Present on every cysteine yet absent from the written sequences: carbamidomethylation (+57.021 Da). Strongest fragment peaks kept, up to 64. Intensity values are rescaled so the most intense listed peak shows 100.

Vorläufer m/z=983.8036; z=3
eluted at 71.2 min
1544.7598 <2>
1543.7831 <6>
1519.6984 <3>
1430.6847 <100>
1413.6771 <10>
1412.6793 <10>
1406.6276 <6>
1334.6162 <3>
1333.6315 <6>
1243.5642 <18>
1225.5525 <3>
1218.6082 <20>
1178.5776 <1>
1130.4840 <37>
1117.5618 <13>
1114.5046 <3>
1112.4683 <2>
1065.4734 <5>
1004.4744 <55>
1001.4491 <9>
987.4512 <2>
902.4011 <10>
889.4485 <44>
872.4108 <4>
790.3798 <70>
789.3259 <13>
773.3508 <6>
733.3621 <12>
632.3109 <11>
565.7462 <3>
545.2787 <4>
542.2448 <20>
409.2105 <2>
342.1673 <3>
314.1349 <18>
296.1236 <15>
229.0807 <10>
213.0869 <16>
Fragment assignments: y13 = 1430.6847, y7 = 790.3798, y9 = 1004.4744, y8 = 889.4485, b10 = 1130.4840, y11 = 1218.6082, internal-PDTID = 542.2448, b11 = 1243.5642, internal-PDT = 314.1349, internal-PD = 213.0869, internal-PDT-H2O = 296.1236, y10 = 1117.5618, y6 = 733.3621, y5 = 632.3109, y13-NH3 = 1413.6771, y13-H2O = 1412.6793, b2 = 229.0807, b9 = 1001.4491, y12 = 1333.6315, b12 = 1406.6276, y7-NH3 = 773.3508, y14 = 1543.7831, b8 = 872.4108, y4 = 545.2787, b13 = 1519.6984, b3 = 342.1673, b11-H2O = 1225.5525, b10^2 = 565.7462, y9-NH3 = 987.4512, b10-H2O = 1112.4683
Potential peptides:
* [Acetyl]-DALKSGEEEELYLPDTIDVGTSNQQR	85%
Modified residues: acetylation on the N-terminus
Chemical formula: C124H197N33O50
Calculated mass: 2948.3887 Da
Precursor error: +0.1 ppm
Bonds covered: 17 of 25
Source protein: Ras-related protein RABG3f (RABG3F, Q9LS94)
Organism: Arabidopsis thaliana
Order taken from the database: D1-A2, K4-E8, N23-R26

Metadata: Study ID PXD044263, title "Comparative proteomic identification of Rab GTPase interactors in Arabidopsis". In terms of species, the sample is from Arabidopsis thaliana. Experimental condition: strain: Col-0; material: roots; treatment: naphthyl acetic acid; dose: 5 µM; time: 3 days after treatment (17 days growth); medium: 0.3x Murashige and Skoog, 1% sucrose, liquid; extract: anti-GFP co-immunoprecipitation of crosslinked microsomes. The enzyme used for digestion was trypsin. MS used: Q Exactive.